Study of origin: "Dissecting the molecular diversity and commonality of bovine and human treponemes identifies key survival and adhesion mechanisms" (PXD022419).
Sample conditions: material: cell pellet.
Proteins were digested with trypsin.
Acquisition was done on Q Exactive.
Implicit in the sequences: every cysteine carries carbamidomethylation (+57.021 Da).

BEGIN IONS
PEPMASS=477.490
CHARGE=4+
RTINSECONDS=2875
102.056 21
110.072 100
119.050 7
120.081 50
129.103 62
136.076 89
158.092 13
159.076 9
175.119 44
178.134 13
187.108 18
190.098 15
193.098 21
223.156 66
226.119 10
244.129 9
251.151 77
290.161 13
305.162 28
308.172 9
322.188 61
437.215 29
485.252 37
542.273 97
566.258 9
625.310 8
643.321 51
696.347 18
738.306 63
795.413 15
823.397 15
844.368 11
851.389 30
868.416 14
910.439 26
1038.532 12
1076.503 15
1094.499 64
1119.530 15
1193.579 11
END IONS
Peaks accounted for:
- 110.072: imm H
- 542.273: y4
- 136.076: imm Y
- 251.151: b2
- 223.156: a2
- 738.306: b7
- 322.188: y2
- 643.321: y5
- 120.081: imm F
- 175.119: y1
- 485.252: y3
- 851.389: b8
- 437.215: b4
- 305.162: y2-NH3
- 910.439: y8-H2O
- 102.056: imm E
- 696.347: y6-H2O
- 1076.503: b10-H2O
- 795.413: y7-H2O
- 823.397: a8
- 158.092: y1-NH3
- 290.161: b3-H2O
- 1038.532: y9-H2O
- 1193.579: b11
- 308.172: b3
- 566.258: b5
- 159.076: int. TG
- 244.129: int. KD
- 625.310: y5-H2O
Interpretation: HLGEEGDIKDVATGYFR, confident
Modified residues: none
Formula: C84H127N23O28
Calculated mass: 1905.9221 Da
Cleavages seen: 12 of 16
Protein: Large ribosomal subunit protein bL9 (rplI, A0A0B7GV99)
Position in protein: 11-27